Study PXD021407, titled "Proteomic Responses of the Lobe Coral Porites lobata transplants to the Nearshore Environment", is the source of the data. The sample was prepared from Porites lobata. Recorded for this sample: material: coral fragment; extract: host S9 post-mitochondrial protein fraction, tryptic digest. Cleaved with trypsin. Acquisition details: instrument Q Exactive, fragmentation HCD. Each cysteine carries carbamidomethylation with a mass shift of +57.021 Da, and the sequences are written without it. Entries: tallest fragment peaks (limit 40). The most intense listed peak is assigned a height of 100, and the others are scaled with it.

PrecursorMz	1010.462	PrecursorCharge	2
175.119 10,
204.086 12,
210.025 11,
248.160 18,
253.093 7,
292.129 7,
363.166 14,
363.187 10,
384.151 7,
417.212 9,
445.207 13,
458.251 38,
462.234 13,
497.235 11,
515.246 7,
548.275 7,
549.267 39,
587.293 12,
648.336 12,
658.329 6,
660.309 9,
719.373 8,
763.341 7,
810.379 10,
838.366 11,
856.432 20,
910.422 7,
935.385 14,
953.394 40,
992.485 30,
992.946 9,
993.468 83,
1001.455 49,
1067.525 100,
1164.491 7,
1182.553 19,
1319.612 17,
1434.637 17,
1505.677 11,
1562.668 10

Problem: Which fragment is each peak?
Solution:
y1	175.119
internal DH	253.093
b4-H2O	384.151
y3	458.251
b5-H2O	497.235
b5	515.246
y4	587.293
y5	658.329
y11^2+	660.309
a8	810.379
b8	838.366
y7	856.432
y16^2+	910.422
b9-H2O	935.385
b9	953.394
prec-H2O^2+	1001.455
y9	1067.525
b11	1164.491
y10	1182.553
y11	1319.612
y12	1434.637
y13	1505.677
b15	1562.668

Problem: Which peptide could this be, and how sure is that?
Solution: EASNLADHDPNPTAEPWR (0.99)

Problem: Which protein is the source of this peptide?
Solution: F-actin-capping protein subunit alpha (PLOB_00029672, A0ABN8S083), residues 104 to 121.

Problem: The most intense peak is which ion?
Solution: Identity of m/z 1067.525: y9 - the last 9 residues (PNPTAEPWR), charge 1+.

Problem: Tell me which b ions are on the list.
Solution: b5, b8, b9, b11 and b15.

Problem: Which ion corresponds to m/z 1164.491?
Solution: m/z 1164.491 is identified as b11, representing the first 11 residues (EASNLADHDPN), charge 1+.